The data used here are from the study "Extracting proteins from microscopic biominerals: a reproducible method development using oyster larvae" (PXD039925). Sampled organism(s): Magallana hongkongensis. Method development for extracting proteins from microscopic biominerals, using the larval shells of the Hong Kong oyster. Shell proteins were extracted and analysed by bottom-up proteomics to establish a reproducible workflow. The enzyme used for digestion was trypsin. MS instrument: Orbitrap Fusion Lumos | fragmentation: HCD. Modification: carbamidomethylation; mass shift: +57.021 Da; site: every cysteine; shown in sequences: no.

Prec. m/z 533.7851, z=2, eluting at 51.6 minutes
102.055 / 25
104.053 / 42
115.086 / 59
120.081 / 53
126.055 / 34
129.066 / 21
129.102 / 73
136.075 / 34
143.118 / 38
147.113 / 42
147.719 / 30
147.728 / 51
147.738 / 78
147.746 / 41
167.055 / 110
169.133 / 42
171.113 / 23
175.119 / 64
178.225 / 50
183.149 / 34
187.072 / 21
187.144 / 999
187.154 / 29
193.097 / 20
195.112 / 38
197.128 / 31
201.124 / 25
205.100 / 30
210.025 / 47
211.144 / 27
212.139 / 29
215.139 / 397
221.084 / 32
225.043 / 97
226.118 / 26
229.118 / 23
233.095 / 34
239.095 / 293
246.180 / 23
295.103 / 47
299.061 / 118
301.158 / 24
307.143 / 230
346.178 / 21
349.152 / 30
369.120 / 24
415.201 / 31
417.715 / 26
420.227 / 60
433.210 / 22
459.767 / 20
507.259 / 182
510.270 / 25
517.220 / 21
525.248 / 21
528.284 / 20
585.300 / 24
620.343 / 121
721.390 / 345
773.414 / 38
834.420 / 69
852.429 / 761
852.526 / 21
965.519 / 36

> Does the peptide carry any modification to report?
No modification to report.

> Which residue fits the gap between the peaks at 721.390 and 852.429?
The separation is 131.039, consistent with methionine (M) at residue mass 131.040.

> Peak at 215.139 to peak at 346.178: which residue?
The residue mass of methionine (M) is 131.040, which matches the gap of 131.039.

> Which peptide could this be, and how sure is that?
TLMTLSLCK
How sure: 99%

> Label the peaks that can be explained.
104.05 Imm-M; 129.10 y1-H2O; 147.11 y1; 187.14 a2; 197.13 b2-H2O; 201.12 int. LS; 205.10 int. MT-CO; 215.14 b2; 233.10 int. MT; 307.14 y2; 346.18 b3; 417.72 y7-H2O++; 420.23 y3; 433.21 int. MTLS; 507.26 y4; 620.34 y5; 721.39 y6; 834.42 y7-H2O; 852.43 y7; 965.52 y8

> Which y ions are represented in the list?
y1, y2, y3, y4, y5, y6, y7 and y8.